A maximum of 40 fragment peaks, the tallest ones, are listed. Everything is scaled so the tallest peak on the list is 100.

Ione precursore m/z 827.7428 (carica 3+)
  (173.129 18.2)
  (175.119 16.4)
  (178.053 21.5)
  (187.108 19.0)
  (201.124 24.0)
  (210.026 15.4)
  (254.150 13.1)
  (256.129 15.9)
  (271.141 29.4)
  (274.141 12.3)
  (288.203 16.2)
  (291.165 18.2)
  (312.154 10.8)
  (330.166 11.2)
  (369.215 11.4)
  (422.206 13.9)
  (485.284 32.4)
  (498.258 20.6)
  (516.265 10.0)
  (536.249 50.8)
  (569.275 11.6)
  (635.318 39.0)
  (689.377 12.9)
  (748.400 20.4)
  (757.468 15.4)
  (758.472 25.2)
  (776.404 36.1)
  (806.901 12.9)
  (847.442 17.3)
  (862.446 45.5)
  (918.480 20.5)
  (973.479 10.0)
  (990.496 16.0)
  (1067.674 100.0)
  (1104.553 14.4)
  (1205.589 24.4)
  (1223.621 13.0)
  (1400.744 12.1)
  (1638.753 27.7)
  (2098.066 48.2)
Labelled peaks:
- 536.249: y5
- 862.446: y8
- 635.318: y6
- 1205.589: b12
- 498.258: b5-H2O
- 748.400: y7
- 187.108: b2
- 291.165: y3
- 990.496: y9
- 256.129: b3-H2O
- 1104.553: y10
- 422.206: y4
- 274.141: b3
- 369.215: b4-H2O
- 330.166: int. SLE
- 312.154: int. SLE-H2O
- 973.479: y9-NH3
- 516.265: b5
Call: SVSLELSSIDSSATNQNLVNMGSK - 0.99
Share of listed intensity explained: 40%; Bond coverage: 12 of 23; Protein's organism: Saccharomyces cerevisiae; Observed mass: 2480.207 Da; Residues whose order the peaks leave open: S1-V2, L4-E5, L6-S12, A13-T14, G22-K24

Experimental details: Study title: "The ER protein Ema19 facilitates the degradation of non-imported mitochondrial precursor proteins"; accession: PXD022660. The study covers Chlamydomonas reinhardtii and Saccharomyces cerevisiae. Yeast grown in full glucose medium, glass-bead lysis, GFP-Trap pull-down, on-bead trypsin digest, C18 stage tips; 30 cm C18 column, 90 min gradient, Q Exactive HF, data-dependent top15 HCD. The sample: material: cell lysate; medium: full medium with 2% glucose; extract: GFP-Trap co-immunoprecipitation, on-bead tryptic digest. Proteins were subjected to digestion with trypsin. The experiment used Q Exactive HF as its mass spectrometer. Note that fragments of known charge are reported as if singly charged.